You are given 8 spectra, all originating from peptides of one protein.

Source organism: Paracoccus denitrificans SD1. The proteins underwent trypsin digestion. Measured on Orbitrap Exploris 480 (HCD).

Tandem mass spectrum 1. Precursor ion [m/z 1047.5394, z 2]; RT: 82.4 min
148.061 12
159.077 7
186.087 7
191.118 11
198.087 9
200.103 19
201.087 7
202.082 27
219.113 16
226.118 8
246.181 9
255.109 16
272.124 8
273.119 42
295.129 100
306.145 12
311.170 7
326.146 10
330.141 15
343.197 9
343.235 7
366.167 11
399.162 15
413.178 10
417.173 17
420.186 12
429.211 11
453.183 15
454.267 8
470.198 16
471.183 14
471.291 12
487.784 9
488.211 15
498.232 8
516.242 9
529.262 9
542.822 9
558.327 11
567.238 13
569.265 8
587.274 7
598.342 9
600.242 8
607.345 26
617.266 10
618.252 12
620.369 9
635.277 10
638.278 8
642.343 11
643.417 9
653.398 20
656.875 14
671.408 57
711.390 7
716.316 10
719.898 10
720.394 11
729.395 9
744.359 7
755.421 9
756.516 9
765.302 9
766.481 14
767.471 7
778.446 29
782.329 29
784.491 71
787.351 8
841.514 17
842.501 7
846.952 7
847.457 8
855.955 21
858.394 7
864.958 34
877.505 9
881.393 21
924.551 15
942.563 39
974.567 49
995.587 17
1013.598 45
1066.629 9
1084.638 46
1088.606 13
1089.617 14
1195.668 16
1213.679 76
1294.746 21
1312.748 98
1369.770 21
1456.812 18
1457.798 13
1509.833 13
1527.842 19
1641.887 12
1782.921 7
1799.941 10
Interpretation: KTLQSILGTAAEVGSANSAFE - 0.99
Fragment ions: {"y2": 295.129, "b13": 1312.748, "b12": 1213.679, "b7": 784.491, "b6": 671.408, "b11": 1084.638, "b10": 1013.598, "int. SAN": 273.119, "b9": 942.563, "b18++": 864.958, "y8": 782.329, "int. NS": 202.082, "b12++": 607.345, "b18-H2O++": 855.955, "b13-H2O": 1294.746, "y9": 881.393, "b14": 1369.770, "b6-H2O": 653.398, "b16": 1527.842, "b15": 1456.812, "b10-H2O": 995.587, "b8": 841.514, "int. SAN-H2O": 255.109, "b12-H2O": 1195.668, "int. AF": 219.113, "b9-H2O": 924.551, "int. GSAN": 330.141, "b13++": 656.875, "b7-H2O": 766.481, "b16-H2O": 1509.833, "y5": 567.238, "b4": 471.291, "b17": 1641.887, "y1": 148.061, "int. NSAF": 420.186, "int. SAF": 306.145, "b15-NH3++": 720.394, "int. AF-CO": 191.118, "b5": 558.327, "y3": 366.167, "b19": 1799.941, "b15-H2O++": 719.898, "b16-H2O++": 755.421, "a6": 643.417, "b11++": 542.822, "y8-NH3": 765.302, "b11-H2O": 1066.629, "b12-H2O++": 598.342, "int. TLQ": 343.197, "b4-NH3": 454.267, "y6": 638.278, "int. AAE": 272.124, "b7-NH3": 767.471, "int. AN": 186.087, "b3": 343.235, "b19-NH3": 1782.921, "int. AE": 201.087, "int. GT": 159.077}

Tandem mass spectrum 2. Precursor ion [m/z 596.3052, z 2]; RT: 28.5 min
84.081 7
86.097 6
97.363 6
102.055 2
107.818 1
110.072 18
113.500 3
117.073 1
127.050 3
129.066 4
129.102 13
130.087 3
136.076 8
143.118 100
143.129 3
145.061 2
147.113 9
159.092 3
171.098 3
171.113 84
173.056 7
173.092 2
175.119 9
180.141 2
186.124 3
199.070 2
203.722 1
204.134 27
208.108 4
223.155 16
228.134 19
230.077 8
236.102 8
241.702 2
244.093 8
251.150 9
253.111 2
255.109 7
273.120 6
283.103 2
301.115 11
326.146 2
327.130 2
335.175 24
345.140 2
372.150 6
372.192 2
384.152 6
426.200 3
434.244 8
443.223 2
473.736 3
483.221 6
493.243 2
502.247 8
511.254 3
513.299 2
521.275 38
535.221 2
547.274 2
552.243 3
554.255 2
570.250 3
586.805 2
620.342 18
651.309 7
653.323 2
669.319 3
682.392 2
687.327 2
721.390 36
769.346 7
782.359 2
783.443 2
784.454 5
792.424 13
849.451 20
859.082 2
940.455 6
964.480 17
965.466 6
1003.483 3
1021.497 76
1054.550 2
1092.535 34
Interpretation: VAGDGATVSVMGK - 0.99
Fragment ions: {"a2": 143.118, "b2": 171.113, "y11": 1021.497, "y5": 521.275, "y7": 721.390, "y12": 1092.535, "y2": 204.134, "y3": 335.175, "y9": 849.451, "b3": 228.134, "y6": 620.342, "y10": 964.480, "y1-H2O": 129.102, "y8": 792.424, "int. AGDG": 301.115, "y1": 147.113, "int. AGD": 244.093, "int. GDG": 230.077, "y4": 434.244, "y11-H2O++": 502.247, "int. GD": 173.056, "imm(K-NH3)": 84.081, "int. AG": 129.066, "y10-H2O++": 473.736, "y11++": 511.254, "y11-H2O": 1003.483, "y2-H2O": 186.124, "y1-NH3": 130.087, "b7-H2O": 554.255, "int. GD-CO": 145.061, "int. AT": 173.092, "int. DGAT": 345.140, "b8-H2O": 653.323}

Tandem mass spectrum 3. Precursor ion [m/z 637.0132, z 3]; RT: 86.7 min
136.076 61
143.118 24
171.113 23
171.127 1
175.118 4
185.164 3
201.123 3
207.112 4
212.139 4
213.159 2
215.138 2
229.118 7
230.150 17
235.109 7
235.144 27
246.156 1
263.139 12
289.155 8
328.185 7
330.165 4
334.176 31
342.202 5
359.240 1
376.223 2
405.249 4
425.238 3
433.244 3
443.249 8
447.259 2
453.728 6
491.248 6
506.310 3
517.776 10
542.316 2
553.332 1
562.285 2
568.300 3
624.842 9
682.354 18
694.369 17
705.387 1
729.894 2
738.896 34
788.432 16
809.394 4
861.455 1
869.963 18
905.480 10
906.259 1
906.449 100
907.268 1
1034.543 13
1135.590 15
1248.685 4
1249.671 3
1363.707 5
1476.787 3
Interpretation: VAYVLDLTKPDGMFLAR - 0.99
Fragment ions: {"y8": 906.449, "imm(Y)": 136.076, "y13++": 738.896, "b3": 334.176, "int. YV-CO": 235.144, "a2": 143.118, "b2": 171.113, "y15++": 869.963, "y12++": 682.354, "y6": 694.369, "int. TK": 230.150, "y14++": 788.432, "y10": 1135.590, "y9": 1034.543, "int. YV": 263.139, "y16++": 905.480, "y9++": 517.776, "y11++": 624.842, "int. LDLT": 443.249, "int. VLD": 328.185, "int. LD": 229.118, "int. AY": 235.109, "int. YVLD": 491.248, "y8++": 453.728, "int. LDL": 342.202, "y12": 1363.707, "int. DLT": 330.165, "y7": 809.394, "a4": 405.249, "y11": 1248.685, "int. TK-H2O": 212.139, "int. AY-CO": 207.112, "y1": 175.118, "b4": 433.244, "y4": 506.310, "y13": 1476.787, "y10++": 568.300, "int. LD-CO": 201.123, "int. VL-CO": 185.164, "int. YVL": 376.223, "int. LT": 215.138, "int. VL": 213.159, "int. AYVL": 447.259, "y13-H2O++": 729.894, "y15-NH3++": 861.455, "y3": 359.240, "y2": 246.156}

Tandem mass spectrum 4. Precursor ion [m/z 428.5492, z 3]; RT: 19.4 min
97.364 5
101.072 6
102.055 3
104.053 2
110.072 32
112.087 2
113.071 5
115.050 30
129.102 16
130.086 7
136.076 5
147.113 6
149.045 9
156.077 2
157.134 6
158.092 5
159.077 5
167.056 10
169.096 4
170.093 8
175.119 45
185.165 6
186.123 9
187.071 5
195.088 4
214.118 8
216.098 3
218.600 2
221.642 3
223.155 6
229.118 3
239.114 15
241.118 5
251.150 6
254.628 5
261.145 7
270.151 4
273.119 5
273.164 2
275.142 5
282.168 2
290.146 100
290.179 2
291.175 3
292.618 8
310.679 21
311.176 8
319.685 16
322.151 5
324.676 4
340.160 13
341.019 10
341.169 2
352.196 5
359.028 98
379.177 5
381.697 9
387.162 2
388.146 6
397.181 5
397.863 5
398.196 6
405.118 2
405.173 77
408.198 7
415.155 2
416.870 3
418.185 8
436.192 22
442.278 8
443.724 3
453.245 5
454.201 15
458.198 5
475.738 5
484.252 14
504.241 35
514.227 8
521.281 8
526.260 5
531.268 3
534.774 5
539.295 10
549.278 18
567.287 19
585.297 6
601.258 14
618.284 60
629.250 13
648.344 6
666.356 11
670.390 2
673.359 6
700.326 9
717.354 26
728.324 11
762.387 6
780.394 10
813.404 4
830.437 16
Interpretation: GGTTHIVNVDDR - 0.99
Fragment ions: {"y2": 290.146, "y3": 405.173, "y5": 618.284, "y1": 175.119, "y4": 504.241, "imm(H)": 110.072, "b2": 115.050, "y6": 717.354, "b5-H2O": 436.192, "b6": 567.287, "b6-H2O": 549.278, "y7": 830.437, "b5": 454.201, "int. TH": 239.114, "y8++": 484.252, "y5-NH3": 601.258, "int. TTH": 340.160, "b7": 666.356, "a6": 539.295, "b8": 780.394, "y6-NH3": 700.326, "b8-H2O++": 381.697, "int. VN-CO": 186.123, "int. VN": 214.118, "y10++": 585.297, "y3-NH3": 388.146, "int. HI": 251.150, "int. HI-CO": 223.155, "b7-H2O": 648.344, "b8-H2O": 762.387, "y1-NH3": 158.092, "y9-NH3++": 526.260, "int. TTHI": 453.245, "int. TTH-H2O": 322.151, "b6-H2O++": 275.142, "y2-NH3": 273.119, "y8-NH3++": 475.738, "int. THI": 352.196, "y9++": 534.774, "int. GTTH": 397.181, "int. GT": 159.077, "b7-H2O++": 324.676, "y7-NH3": 813.404, "b3": 216.098, "y3-H2O": 387.162, "imm(R-NH3)": 112.087, "b5-H2O++": 218.600}

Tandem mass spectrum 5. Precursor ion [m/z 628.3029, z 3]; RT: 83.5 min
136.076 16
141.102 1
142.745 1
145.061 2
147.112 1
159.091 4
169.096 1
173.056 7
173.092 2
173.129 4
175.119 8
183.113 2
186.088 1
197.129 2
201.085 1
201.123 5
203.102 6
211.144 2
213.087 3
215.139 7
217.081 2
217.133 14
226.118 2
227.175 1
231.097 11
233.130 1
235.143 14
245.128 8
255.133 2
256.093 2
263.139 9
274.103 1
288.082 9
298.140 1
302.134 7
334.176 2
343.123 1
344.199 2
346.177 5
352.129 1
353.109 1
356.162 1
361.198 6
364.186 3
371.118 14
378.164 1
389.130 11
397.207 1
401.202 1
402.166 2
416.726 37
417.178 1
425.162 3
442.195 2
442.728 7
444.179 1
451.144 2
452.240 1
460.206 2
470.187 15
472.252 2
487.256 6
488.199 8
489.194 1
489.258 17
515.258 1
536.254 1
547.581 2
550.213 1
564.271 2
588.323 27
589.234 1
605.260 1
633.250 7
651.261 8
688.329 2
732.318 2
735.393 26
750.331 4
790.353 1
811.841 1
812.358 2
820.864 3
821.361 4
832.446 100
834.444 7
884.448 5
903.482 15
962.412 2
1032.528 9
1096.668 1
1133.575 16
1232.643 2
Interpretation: DGDTVYVTEAPFVQWR - 0.99
Fragment ions: {"y6": 832.446, "y6++": 416.726, "y4": 588.323, "y5": 735.393, "y3": 489.258, "imm(Y)": 136.076, "y9": 1133.575, "y7": 903.482, "b5-H2O": 470.187, "int. PF-CO": 217.133, "b4-H2O": 371.118, "int. VY-CO": 235.143, "b4": 389.130, "int. TE": 231.097, "b3": 288.082, "y8": 1032.528, "int. VY": 263.139, "int. PF": 245.128, "y1": 175.119, "b5": 488.199, "b6": 651.261, "b2": 173.056, "b6-H2O": 633.250, "int. TEA": 302.134, "y2": 361.198, "int. TE-CO": 203.102, "int. TV": 201.123, "int. TVY-H2O": 346.177, "b7": 750.331, "int. TV-CO": 173.129, "imm(W)": 159.091, "int. TE-H2O": 213.087, "int. TVY": 364.186, "int. DT": 217.081, "int. TV-H2O": 183.113, "int. PFVQ": 472.252, "a2": 145.061, "b9-H2O": 962.412, "a5": 460.206, "int. PFV": 344.199, "b7-H2O": 732.318, "int. EA-CO": 173.092, "int. GDT-H2O": 256.093, "y10": 1232.643, "int. AP-CO": 141.102, "int. EAP": 298.140, "y7++": 452.240, "int. VTEA": 401.202, "int. EA": 201.085, "int. GDT": 274.103, "int. AP": 169.096}

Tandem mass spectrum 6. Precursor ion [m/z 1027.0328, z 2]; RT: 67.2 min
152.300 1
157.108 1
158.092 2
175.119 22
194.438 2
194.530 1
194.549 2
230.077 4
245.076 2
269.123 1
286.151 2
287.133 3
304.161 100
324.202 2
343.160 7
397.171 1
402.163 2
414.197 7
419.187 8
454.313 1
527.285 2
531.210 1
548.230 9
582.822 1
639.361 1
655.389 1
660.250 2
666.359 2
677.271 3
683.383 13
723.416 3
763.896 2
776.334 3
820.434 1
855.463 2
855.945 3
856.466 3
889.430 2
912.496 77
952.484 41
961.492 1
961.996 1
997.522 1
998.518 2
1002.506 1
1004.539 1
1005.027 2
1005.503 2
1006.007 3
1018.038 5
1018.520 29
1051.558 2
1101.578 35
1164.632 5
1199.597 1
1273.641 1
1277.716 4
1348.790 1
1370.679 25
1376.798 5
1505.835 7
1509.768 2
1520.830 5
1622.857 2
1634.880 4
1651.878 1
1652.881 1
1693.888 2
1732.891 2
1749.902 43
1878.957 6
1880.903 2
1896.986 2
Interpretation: NDIALRPGDVILVEEDER - 0.99
Fragment ions: {"y2": 304.161, "y16++": 912.496, "b16": 1749.902, "b9": 952.484, "y9": 1101.578, "prec-NH3++": 1018.520, "y12": 1370.679, "y1": 175.119, "b6": 683.383, "y4": 548.230, "y3": 419.187, "b4": 414.197, "b14": 1505.835, "b3": 343.160, "b17": 1878.957, "b13": 1376.798, "b11": 1164.632, "prec-H2O++": 1018.038, "b12": 1277.716, "b15": 1634.880, "b2": 230.077, "y5": 677.271, "y15++": 855.945, "y6": 776.334, "y2-NH3": 287.133, "b6-NH3": 666.359, "y13-NH3": 1509.768, "b10": 1051.558, "y7": 889.430, "y3-NH3": 402.163, "b16-NH3": 1732.891, "y14-NH3": 1622.857, "b5": 527.285, "y5-NH3": 660.250, "y15-NH3": 1693.888, "y1-NH3": 158.092, "y13++": 763.896, "int. ED": 245.076, "y2-H2O": 286.151, "a13": 1348.790, "y8": 1002.506, "b12++": 639.361, "y10-NH3": 1199.597, "y1-H2O": 157.108, "y17-NH3++ isotope": 961.996, "b11++": 582.822, "y14++": 820.434, "y11": 1273.641, "b4-NH3": 397.171, "a6": 655.389, "int. IALR": 454.313, "y4-NH3": 531.210, "y17-NH3++": 961.492}

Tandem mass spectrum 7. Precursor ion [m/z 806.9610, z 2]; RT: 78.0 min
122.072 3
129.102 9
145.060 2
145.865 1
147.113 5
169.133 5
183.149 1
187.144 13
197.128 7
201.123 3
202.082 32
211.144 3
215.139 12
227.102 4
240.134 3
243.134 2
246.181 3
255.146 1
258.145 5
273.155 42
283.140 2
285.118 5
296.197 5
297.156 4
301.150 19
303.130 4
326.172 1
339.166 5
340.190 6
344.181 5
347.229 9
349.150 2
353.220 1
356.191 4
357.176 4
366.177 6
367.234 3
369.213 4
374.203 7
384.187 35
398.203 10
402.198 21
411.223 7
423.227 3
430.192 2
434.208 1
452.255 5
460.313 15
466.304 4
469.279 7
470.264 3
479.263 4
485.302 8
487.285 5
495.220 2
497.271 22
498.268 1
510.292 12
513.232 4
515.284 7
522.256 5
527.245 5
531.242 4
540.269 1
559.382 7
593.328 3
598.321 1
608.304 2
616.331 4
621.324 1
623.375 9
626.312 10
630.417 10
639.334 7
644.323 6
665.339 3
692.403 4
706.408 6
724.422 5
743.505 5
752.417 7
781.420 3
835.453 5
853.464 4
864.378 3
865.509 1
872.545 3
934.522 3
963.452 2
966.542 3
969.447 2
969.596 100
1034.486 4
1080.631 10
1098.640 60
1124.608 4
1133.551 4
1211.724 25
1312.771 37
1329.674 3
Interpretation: SGGVTIEPEIAVITVK - 0.99
Fragment ions: {"y9": 969.596, "y10": 1098.640, "a4": 273.155, "y12": 1312.771, "b5-H2O": 384.187, "b3": 202.082, "y11": 1211.724, "b6-H2O": 497.271, "b5": 402.198, "b4": 301.150, "y4": 460.313, "int. TI-CO": 187.144, "int. PEIAV": 510.292, "int. TI": 215.139, "y6": 630.417, "b7-H2O": 626.312, "y10-H2O": 1080.631, "y1-H2O": 129.102, "y3": 347.229, "int. PEIAVI": 623.375, "y9++": 485.302, "int. PEIA": 411.223, "int. TI-H2O": 197.128, "b6": 515.284, "y5": 559.382, "a5": 374.203, "b7": 644.323, "a6": 487.285, "y7": 743.505, "int. GVT": 258.145, "y1": 147.113, "int. TIE": 344.181, "a7": 616.331, "int. EP": 227.102, "int. GVT-H2O": 240.134, "int. VT": 201.123, "y2": 246.181, "y8": 872.545, "b2": 145.060, "b4-H2O": 283.140, "int. IE": 243.134, "int. TIE-H2O": 326.172}

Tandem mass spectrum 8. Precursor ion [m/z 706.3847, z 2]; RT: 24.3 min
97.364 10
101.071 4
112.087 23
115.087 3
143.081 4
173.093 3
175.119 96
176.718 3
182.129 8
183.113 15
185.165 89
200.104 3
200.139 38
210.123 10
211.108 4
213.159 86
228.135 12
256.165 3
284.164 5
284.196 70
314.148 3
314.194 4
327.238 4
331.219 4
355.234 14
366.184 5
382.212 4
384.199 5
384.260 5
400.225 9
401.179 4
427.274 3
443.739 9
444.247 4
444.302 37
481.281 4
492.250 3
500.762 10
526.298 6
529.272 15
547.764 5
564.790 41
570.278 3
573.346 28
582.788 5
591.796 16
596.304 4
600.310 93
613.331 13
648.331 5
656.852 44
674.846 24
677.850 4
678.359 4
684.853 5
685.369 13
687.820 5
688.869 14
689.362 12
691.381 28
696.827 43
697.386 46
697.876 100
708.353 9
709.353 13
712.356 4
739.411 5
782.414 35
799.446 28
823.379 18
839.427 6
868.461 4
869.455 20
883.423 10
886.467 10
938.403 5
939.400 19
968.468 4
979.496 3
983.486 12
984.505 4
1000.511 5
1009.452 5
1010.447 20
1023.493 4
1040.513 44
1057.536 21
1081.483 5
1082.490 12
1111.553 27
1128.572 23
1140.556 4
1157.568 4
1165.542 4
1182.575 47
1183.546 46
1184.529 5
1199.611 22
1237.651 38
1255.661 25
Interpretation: VLAAGNSPEELRR - 0.99
Fragment ions: {"prec-NH3++": 697.876, "y1": 175.119, "y11++": 600.310, "a2": 185.165, "b2": 213.159, "b3": 284.196, "y11-NH3": 1182.575, "prec-H2O++": 697.386, "y12++": 656.852, "y9-NH3": 1040.513, "y10++": 564.790, "b12": 1237.651, "y3": 444.302, "y6-NH3": 782.414, "y4": 573.346, "y6": 799.446, "y10-NH3": 1111.553, "imm(R-NH3)": 112.087, "y10": 1128.572, "y11": 1199.611, "y9": 1057.536, "y7-NH3": 869.455, "y11-NH3++": 591.796, "y9++": 529.272, "b4": 355.234, "y5-NH3": 685.369, "b7": 613.331, "y8-NH3": 983.486, "y7": 886.467, "y8++": 500.762, "y7++": 443.739, "y6++": 400.225, "b6": 526.298, "b9": 839.427, "y8": 1000.511, "y12-NH3++": 648.331, "y2": 331.219, "b10": 968.468, "y2-NH3": 314.194, "int. AA": 143.081, "y7-H2O": 868.461, "a4": 327.238, "b7-NH3": 596.304, "int. AAG": 200.104, "int. AA-CO": 115.087, "y8-NH3++": 492.250, "y3-NH3": 427.274, "int. LAA": 256.165}

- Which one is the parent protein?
  Polysaccharide export protein (Pden_1559, A1B2B5).

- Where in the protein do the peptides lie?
  GGTTHIVNVDDR (60-71), VLAAGNSPEELRR (147-159), VAGDGATVSVMGK (179-191), SGGVTIEPEIAVITVK (214-229), NDIALRPGDVILVEEDER (248-265), VAYVLDLTKPDGMFLAR (334-350), DGDTVYVTEAPFVQWR (356-371), KTLQSILGTAAEVGSANSAFE (372-392).

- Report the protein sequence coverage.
  126 of 392 residues covered (32%).